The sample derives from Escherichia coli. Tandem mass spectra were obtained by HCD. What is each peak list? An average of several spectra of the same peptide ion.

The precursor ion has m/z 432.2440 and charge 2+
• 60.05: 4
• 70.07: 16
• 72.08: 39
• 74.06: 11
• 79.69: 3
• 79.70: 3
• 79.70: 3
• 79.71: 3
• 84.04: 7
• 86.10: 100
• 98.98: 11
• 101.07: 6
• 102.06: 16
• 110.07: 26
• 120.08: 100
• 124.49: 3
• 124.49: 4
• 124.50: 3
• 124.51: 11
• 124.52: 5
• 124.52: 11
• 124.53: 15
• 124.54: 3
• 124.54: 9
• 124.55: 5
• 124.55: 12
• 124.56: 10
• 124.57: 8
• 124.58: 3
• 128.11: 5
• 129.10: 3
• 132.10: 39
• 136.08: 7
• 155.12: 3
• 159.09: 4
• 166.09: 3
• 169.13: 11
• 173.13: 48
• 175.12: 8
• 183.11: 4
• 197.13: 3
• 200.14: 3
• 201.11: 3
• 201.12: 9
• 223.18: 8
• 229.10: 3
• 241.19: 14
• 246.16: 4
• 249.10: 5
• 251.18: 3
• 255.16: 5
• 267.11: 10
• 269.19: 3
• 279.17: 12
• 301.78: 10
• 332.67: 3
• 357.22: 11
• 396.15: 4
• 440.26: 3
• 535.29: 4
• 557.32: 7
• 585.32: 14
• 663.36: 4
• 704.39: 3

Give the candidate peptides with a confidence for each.
TVRPMFL (good, 95%)

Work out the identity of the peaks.
m/z 132.10: y(1)
m/z 279.17: y(2)
m/z 663.36: y(5)
m/z 201.12: b(2)
m/z 357.22: b(3)
m/z 585.32: b(5)
m/z 183.11: b(2)-H2O
m/z 74.06: a(1)
m/z 173.13: a(2)
m/z 557.32: a(5)
m/z 201.11: internal PM-CO
m/z 229.10: internal PM
m/z 70.07: imm. P
m/z 72.08: imm. V
m/z 86.10: imm. L/I
m/z 120.08: imm. F

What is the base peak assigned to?
The peak at m/z 120.08 is assigned to imm. F, which represents the immonium ion of phenylalanine.

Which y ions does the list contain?
y1, y2 and y5.

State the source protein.
Uridine kinase (udk, P0A8F4), residues 171 to 177.

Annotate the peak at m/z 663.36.
Peak m/z 663.36 -> y(5): the last 5 residues (RPMFL), charge 1+.